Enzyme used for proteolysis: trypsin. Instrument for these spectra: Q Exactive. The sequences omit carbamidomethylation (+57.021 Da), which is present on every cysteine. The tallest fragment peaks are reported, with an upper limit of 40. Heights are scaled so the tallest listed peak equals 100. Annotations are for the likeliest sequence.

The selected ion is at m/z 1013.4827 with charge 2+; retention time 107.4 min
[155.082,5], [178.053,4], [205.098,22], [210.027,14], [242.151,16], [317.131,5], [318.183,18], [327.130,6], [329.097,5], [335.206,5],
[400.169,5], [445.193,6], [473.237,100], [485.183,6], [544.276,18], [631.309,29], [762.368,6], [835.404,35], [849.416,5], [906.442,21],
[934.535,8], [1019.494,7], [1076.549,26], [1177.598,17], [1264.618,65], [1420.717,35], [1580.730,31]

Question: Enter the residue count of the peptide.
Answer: 20 residues in total.

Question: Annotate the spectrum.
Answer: 473.237 (y4); 1264.618 (y13); 1420.717 (y15); 835.404 (y8); 1580.730 (y16); 631.309 (y6); 1076.549 (y11); 205.098 (b2); 906.442 (y9); 544.276 (y5); 318.183 (b3); 1177.598 (y12); 242.151 (int. LQ); 762.368 (b7); 445.193 (int. QCGV); 327.130 (int. PND); 317.131 (int. CGV)

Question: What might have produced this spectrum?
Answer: GFLQCGVSTGLAGFSAPNDK 90%

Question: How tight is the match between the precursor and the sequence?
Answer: Using the theoretical m/z of 1013.4886, one obtains an error of -5.8 ppm.